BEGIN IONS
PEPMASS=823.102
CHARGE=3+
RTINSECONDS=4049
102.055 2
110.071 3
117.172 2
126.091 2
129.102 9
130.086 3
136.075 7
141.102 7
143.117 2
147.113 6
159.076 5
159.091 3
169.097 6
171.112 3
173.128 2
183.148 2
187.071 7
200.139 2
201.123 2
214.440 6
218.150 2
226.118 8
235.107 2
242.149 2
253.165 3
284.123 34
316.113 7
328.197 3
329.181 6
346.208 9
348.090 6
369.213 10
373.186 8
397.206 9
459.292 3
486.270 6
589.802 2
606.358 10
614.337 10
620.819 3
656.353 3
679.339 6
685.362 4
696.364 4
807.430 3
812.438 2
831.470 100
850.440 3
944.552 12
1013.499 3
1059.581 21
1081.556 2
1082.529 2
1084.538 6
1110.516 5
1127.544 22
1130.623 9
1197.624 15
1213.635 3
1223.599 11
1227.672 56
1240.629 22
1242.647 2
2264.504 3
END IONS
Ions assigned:
147.113: y1 +K
218.150: y2 +A
346.208: y3 +Q
459.292: y4 +I
606.358: y5 +F
831.470: y7 +PQ
944.552: y8 +L
1059.581: y9 +D
1130.623: y10 +A
1227.672: y11 +P
614.337: y11 2+
187.071: b2 +GE
316.113: b3 +E
679.339: b6 +ILH
850.440: b7 +K[Carbamyl]
1013.499: b8 +Y
1127.544: b9 +N
1240.629: b10 +L
620.819: b10 2+
129.102: y1-H2O
130.086: y1-NH3
200.139: y2-H2O
201.123: y2-NH3
328.197: y3-H2O
329.181: y3-NH3
1110.516: b9-NH3
1223.599: b10-NH3
159.076: a2
141.102: internal PA-CO
169.097: internal PA
226.118: internal PQ
242.149: internal IQ
284.123: internal PAD
373.186: internal PQF
397.206: internal LPAD
486.270: internal LPQF
685.362: internal PQFIQA
102.055: Imm-E
110.071: Imm-H
136.075: Imm-Y
First choice: GEEILHK[Carbamyl]YNLPADLPQFIQAK
Posterior probability: 0.90
Other contenders: nothing close
Modified residues: carbamylation on K7 | Calculated monoisotopic mass: 2466.2907 Da | Share of listed intensity explained: 84% | Bonds covered: 16 of 20 | Stretches of unproven order: G1-E2, I4-H6, P15-Q16

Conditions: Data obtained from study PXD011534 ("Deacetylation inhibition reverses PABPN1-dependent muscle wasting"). The sample was obtained from Mus musculus. The sample: genotype: PABPN1 knockdown (shRNA); extract: acetyl-lysine peptide enrichment. Peptides were produced with trypsin as the protease. Mass spectrometer used: Q Exactive.